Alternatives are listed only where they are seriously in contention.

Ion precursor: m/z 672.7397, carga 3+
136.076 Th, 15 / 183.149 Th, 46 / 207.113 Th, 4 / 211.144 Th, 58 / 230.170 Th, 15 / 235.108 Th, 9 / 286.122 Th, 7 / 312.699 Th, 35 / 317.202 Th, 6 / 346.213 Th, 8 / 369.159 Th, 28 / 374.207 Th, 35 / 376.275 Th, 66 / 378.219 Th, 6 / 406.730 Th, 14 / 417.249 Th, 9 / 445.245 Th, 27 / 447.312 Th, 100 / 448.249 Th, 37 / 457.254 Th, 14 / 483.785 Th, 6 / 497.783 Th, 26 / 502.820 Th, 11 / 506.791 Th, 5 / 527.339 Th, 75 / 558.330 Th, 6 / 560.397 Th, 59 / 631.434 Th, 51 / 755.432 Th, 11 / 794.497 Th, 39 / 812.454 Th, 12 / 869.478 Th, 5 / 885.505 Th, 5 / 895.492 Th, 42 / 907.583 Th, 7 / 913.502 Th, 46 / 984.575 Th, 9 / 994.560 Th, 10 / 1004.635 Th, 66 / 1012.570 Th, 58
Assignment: [+229.1629]-SPLPMGTVPLYALAK[+229.1629] (99%)
Formula: C89[13C]8H160N18[15N]2O23S; Precursor mass error: +3.8 ppm; Intensity explained: 82%; Precursor neutral mass: 2015.197 Da; Order taken from the database: P2-L3, P4-M5
Ions assigned: Y immonium = 136.076 | PL-CO internal = 183.149 | YA-CO internal = 207.113 | PL internal = 211.144 | whole tag = 230.170 | YA internal = 235.108 | PMG internal = 286.122 | b1 = 317.202 | PLY internal = 374.207 | y1 = 376.275 | PLYA internal = 445.245 | y2 = 447.312 | y7(2+) = 502.820 | b3 = 527.339 | PLYAL internal = 558.330 | y3 = 560.397 | y4 = 631.434 | b5 = 755.432 | y5 = 794.497 | b6 = 812.454 | a7 = 885.505 | b7-H2O = 895.492 | y6 = 907.583 | b7 = 913.502 | a8 = 984.575 | b8-H2O = 994.560 | y7 = 1004.635 | b8 = 1012.570

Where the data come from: The sample analysed here came from Oceanidesulfovibrio marinus. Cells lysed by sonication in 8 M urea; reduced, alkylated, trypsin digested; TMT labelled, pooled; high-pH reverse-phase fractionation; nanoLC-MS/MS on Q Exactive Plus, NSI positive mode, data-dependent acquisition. Recorded for this sample: run type: fraction series; strain: CS1; material: cells. Enzyme used for proteolysis: trypsin. MS2 spectra: HCD, acquired on Q Exactive Plus.